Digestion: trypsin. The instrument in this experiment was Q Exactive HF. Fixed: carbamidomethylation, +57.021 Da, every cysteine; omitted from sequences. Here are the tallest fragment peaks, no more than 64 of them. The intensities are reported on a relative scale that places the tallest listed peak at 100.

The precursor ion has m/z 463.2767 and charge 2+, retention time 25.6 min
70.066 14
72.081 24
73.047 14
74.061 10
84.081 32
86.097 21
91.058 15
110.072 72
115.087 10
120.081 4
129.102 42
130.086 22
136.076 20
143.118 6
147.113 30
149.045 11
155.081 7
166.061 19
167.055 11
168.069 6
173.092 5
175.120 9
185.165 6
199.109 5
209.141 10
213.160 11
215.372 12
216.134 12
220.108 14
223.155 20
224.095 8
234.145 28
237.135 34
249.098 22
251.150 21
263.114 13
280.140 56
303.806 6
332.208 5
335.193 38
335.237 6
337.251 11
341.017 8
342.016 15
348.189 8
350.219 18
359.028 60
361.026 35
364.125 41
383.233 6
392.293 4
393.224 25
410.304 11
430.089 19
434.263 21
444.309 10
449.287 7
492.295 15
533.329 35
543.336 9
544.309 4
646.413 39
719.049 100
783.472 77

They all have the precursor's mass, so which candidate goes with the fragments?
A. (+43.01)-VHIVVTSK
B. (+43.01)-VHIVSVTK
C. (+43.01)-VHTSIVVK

Chosen: A ((+43.01)-VHIVVTSK). Matched b and y ions: 10 for A, 8 for B and 4 for C.

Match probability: 0.90
Explained peaks: 72.081 = imm(V), 74.061 = imm(T), 84.081 = imm(K-NH3), 86.097 = imm(L/I), 110.072 = imm(H), 115.087 = a(1), 129.102 = y(1)-H2O, 130.086 = y(1)-NH3, 147.113 = y(1), 185.165 = int. IV-CO, 213.160 = int. IV, 216.134 = y(2)-H2O, 223.155 = int. HI-CO, 234.145 = y(2), 251.150 = int. HI, 280.140 = b(2), 335.193 = y(3), 350.219 = int. HIV, 383.233 = y(7)-H2O^2, 393.224 = b(3), 434.263 = y(4), 449.287 = int. HIVV, 492.295 = b(4), 533.329 = y(5), 646.413 = y(6), 783.472 = y(7)